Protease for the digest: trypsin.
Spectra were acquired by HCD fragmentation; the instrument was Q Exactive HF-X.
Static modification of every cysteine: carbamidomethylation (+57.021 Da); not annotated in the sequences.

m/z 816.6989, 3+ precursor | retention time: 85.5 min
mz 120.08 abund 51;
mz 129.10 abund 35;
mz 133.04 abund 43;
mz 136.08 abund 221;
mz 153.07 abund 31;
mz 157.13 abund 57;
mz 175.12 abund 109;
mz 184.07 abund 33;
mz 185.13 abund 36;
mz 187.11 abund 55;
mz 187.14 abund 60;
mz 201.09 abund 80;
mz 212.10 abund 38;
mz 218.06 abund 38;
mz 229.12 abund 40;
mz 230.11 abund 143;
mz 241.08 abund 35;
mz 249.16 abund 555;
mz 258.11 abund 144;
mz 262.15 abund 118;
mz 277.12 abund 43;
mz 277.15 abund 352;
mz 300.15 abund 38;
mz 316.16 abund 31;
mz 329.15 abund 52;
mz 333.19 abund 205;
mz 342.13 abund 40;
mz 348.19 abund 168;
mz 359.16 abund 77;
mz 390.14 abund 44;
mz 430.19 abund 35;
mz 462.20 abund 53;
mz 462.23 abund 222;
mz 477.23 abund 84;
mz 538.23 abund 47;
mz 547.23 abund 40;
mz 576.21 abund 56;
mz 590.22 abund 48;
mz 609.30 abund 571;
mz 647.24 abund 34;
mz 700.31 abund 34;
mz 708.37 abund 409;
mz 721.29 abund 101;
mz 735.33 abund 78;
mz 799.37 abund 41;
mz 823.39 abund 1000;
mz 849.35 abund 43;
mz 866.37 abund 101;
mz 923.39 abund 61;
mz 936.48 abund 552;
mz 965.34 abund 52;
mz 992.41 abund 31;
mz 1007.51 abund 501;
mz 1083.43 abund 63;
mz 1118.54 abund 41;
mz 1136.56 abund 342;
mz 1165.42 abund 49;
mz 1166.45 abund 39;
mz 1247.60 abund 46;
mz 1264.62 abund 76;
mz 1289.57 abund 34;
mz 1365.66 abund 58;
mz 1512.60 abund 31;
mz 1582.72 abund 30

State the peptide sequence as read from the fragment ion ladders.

Given a precursor m/z of 816.6989 and a charge of 3+, the neutral mass equals 2447.075 Da.

y series, C-terminal residue first, counted from water plus a proton (19.018):
y1 175.12: +156.10 = R
y2 262.15: +87.03 = S
y3 333.19: +71.04 = A
y4 462.23: +129.04 = E
y5 609.30: +147.07 = F
y6 708.37: +99.07 = V
y7 823.39: +115.02 = D
y8 936.48: +113.09 = L/I
y9 1007.51: +71.03 = A
y10 1136.56: +129.05 = E
y11 1264.62: +128.06 = Q
y12 1365.66: +101.04 = T
y14 1582.72: +217.06 = a gap, perhaps C(+57.02) + G
Remaining mass between the last y ion and MH+: 865.36 = a gap (residues unknown)

b ladder as read from the N-terminus, with a proton (1.007) as the base:
b2 277.15: +276.14 = a gap, perhaps L/I + Y
b3 348.19: +71.04 = A
b4 477.23: +129.04 = E
b? 735.33: +258.10 = possibly E + E
b? 866.37: +131.04 = M
b? 923.39: +57.02 = G
b? 1083.43: +160.04 = C(+57.02)
b? 1512.60: +429.17 = a gap (residues unknown)

Together the steps give [gap 276.14]AE[gap 258.10]MGCTQEALDVFEASR, with each open stretch written as its mass. Leu and Ile weigh the same, so both are written L.

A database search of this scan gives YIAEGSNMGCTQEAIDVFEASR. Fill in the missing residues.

YI accounts for the 276.14 gap (calc. 276.147).
GSN accounts for the 258.10 gap (calc. 258.096).
Total: 2447.073 Da calculated, 2447.075 Da from the precursor.

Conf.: near certain
Assignments: [(120.08, "Imm-F"), (133.04, "Imm-C(cam)"), (136.08, "Imm-Y"), (157.13, "IA-CO internal"), (175.12, "y1"), (185.13, "IA internal"), (201.09, "AE internal"), (212.10, "TQ-H2O internal"), (218.06, "GC internal"), (229.12, "ID internal"), (230.11, "TQ internal"), (249.16, "a2"), (258.11, "QE internal"), (262.15, "y2"), (277.12, "FE internal"), (277.15, "b2"), (300.15, "AID internal"), (316.16, "y3-NH3"), (329.15, "QEA internal"), (333.19, "y3"), (348.19, "b3"), (359.16, "TQE internal"), (390.14, "CTQ internal"), (430.19, "TQEA internal"), (462.23, "y4"), (477.23, "b4"), (609.30, "y5"), (708.37, "y6"), (735.33, "b7"), (823.39, "y7"), (849.35, "b8-NH3"), (866.37, "b8"), (923.39, "b9"), (936.48, "y8"), (1007.51, "y9"), (1083.43, "b10"), (1118.54, "y10-H2O"), (1136.56, "y10"), (1166.45, "b11-H2O"), (1247.60, "y11-NH3"), (1264.62, "y11"), (1365.66, "y12"), (1512.60, "b14"), (1582.72, "y14")]